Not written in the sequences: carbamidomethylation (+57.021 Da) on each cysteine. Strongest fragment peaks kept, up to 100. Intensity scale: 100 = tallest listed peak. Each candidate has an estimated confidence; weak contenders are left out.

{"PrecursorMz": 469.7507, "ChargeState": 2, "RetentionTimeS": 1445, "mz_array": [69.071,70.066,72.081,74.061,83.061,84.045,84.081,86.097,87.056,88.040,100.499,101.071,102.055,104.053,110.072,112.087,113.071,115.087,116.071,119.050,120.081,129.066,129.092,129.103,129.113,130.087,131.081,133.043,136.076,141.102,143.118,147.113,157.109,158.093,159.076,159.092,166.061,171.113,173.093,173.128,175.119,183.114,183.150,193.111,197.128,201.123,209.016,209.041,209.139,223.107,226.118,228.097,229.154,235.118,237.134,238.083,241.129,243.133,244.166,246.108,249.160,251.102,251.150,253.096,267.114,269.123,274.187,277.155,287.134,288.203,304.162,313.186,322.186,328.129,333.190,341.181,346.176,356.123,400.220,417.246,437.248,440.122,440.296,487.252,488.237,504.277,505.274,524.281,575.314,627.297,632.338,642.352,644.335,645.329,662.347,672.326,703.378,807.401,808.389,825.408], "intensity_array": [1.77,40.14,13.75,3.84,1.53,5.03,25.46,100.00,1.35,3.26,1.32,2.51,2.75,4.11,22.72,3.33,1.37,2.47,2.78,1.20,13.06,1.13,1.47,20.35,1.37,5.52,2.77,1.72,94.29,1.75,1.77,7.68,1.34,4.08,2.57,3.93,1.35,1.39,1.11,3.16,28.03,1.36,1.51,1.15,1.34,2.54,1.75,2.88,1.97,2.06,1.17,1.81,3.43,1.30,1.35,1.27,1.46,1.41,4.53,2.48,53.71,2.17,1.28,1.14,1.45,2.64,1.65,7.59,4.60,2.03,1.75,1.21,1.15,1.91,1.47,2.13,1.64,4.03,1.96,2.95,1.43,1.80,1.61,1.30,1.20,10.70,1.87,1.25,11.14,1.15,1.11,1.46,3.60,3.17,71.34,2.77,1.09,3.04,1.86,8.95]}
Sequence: LYSASLER
Reliability: near certain
Modifications: none; Elemental formula: C41H67N11O14; Error: -0.1 ppm; Residues the ladder does not order: none
Peak identities: immonium L/I = 86.097, immonium Y = 136.076, y6 = 662.347, a2 = 249.160, y1 = 175.119, y5 = 575.314, y4 = 504.277, y7 = 825.408, b2 = 277.155, immonium E-H2O = 84.045, y2-NH3 = 287.134, y1-NH3 = 158.093, y6-H2O = 644.335, immonium R-NH3 = 112.087, internal-SL-CO = 173.128, y7-H2O = 807.401, y3 = 417.246, internal-SA-CO = 131.081, immonium E = 102.055, internal-SA = 159.076, internal-SL = 201.123, internal-SAS = 246.108, internal-YS = 251.102, internal-YS-CO = 223.107, y3-NH3 = 400.220, y7-NH3 = 808.389, internal-SAS-H2O = 228.097, y2 = 304.162, b3-H2O = 346.176, internal-LE = 243.133, immonium R = 129.113, internal-SL-H2O = 183.114, y1-H2O = 157.109, y4-NH3 = 487.252

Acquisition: Origin (species): Trichuris suis. Cleavage enzyme: trypsin. Instrument: Q Exactive.